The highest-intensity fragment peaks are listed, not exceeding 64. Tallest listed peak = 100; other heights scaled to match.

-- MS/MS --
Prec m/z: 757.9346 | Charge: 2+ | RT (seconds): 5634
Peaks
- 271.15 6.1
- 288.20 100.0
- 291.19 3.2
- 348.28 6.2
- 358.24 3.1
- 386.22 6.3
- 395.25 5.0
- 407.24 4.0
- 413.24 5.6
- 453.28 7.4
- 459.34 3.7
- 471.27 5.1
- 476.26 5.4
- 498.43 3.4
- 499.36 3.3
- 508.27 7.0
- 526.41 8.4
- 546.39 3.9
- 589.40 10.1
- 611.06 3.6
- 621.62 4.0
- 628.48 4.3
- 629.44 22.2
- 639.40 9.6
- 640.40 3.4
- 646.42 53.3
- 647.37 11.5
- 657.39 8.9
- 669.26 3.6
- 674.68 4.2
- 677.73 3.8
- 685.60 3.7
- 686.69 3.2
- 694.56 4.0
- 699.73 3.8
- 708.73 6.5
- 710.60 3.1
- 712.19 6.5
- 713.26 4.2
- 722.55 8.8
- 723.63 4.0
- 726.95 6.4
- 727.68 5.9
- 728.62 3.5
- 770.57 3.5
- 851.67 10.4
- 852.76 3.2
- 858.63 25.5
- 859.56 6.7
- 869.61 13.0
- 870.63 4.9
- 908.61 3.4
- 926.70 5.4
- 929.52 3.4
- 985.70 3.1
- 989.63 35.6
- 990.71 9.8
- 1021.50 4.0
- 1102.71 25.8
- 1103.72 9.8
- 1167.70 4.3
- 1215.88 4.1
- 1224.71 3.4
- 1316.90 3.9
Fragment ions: {"291.19": "y3 +SGK", "348.28": "y4 +G", "476.26": "y5 +Q", "589.40": "y6 +L", "646.42": "y7 +G", "858.63": "y9 +LV", "989.63": "y10 +M", "1102.71": "y11 +I", "1215.88": "y12 +I", "1316.90": "y13 +T", "413.24": "b4", "526.41": "b5 +I", "657.39": "b6 +M", "770.57": "b7 +L", "869.61": "b8 +V", "926.70": "b9 +G", "1167.70": "b11 +LQ", "1224.71": "b12 +G", "459.34": "y5-NH3", "628.48": "y7-H2O", "395.25": "b4-H2O", "639.40": "b6-H2O", "851.67": "b8-H2O", "908.61": "b9-H2O", "498.43": "a5", "629.44": "a6 or y7-NH3", "647.37": "y7 iso1", "852.76": "b8-H2O iso1", "859.56": "y9 iso1", "870.63": "b8 iso1", "990.71": "y10 iso1", "1103.72": "y11 iso1"}
Interpretation: TPTIIMLVGLQGSGK [99%]
Modified residues: none
Calculated mass: 1513.8538 Da
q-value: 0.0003
Species: Mesomycoplasma hyopneumoniae
Precursor neutral mass: 1513.855 Da

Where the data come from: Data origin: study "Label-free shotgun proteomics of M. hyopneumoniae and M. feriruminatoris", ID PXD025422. The study's record names Mesomycoplasma hyopneumoniae 232 and Mycoplasma feriruminatoris. Conditions of this sample: strain: 232; material: cells; medium: Hayflick medium without glucose with 0.5% sodium pyruvate; time: 48 h growth. The protease here was trypsin. Instrument: LTQ Orbitrap Velos (fragmentation by CID). Fragment masses are of low resolution, good to about 0.5 m/z.